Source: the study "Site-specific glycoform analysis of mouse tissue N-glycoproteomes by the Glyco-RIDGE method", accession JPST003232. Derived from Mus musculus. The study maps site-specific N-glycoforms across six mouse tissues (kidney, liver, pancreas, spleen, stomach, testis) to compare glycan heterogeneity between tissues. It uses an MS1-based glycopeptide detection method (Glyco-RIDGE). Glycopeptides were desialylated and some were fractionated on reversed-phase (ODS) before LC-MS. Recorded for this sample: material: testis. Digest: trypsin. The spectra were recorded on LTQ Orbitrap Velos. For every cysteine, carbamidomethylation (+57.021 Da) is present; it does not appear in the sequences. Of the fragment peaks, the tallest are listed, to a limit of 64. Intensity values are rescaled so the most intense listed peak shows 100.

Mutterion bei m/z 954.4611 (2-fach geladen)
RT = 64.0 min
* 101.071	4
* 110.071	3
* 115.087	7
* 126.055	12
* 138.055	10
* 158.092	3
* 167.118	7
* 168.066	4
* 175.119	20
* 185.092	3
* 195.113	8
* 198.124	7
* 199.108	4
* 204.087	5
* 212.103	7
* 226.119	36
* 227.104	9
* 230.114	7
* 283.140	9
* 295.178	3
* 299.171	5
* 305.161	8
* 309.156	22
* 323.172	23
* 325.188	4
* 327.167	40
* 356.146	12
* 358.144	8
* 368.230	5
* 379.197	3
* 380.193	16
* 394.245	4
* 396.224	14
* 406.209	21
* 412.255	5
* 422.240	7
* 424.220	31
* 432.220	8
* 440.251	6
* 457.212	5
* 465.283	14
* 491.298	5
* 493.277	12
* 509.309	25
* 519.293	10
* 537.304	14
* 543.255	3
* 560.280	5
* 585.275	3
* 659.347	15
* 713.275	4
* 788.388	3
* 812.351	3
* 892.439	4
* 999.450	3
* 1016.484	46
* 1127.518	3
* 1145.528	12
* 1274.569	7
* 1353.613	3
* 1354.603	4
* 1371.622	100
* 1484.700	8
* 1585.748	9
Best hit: PPQTLPEEPMEVQGAER (99%)
Formula: C81H130N22O29S; Precursor error: -1.0 ppm; Explained intensity: 81%; Precursor neutral mass: 1906.908 Da; Specificity: one end was not made by the enzyme
Annotation:
| m/z | ion |
|---|---|
| 101.07 | imm Q |
| 158.09 | y1-NH3 |
| 167.12 | a2 |
| 175.12 | y1 |
| 195.11 | b2 |
| 198.12 | internal-PQ-CO |
| 199.11 | internal-PE-CO |
| 212.10 | internal-QT-H2O |
| 226.12 | internal-PQ |
| 227.10 | internal-PE |
| 230.11 | internal-QT |
| 295.18 | a3 |
| 305.16 | b3-H2O |
| 309.16 | internal-PQT-H2O |
| 323.17 | b3 |
| 327.17 | internal-PQT |
| 356.15 | internal-PEE |
| 358.14 | internal-EPM |
| 396.22 | a4 |
| 406.21 | b4-H2O |
| 424.22 | b4 |
| 432.22 | y4 |
| 440.25 | internal-PQTL |
| 457.21 | internal-PMEV |
| 509.31 | a5 |
| 519.29 | b5-H2O |
| 537.30 | b5 |
| 543.26 | y5-NH3 |
| 560.28 | y5 |
| 659.35 | y6 |
| 788.39 | y7 |
| 892.44 | b8 |
| 999.45 | y9-NH3 |
| 1016.48 | y9 |
| 1127.52 | y10-H2O |
| 1145.53 | y10 |
| 1274.57 | y11 |
| 1353.61 | y12-H2O |
| 1354.60 | y12-NH3 |
| 1371.62 | y12 |
| 1484.70 | y13 |
| 1585.75 | y14 |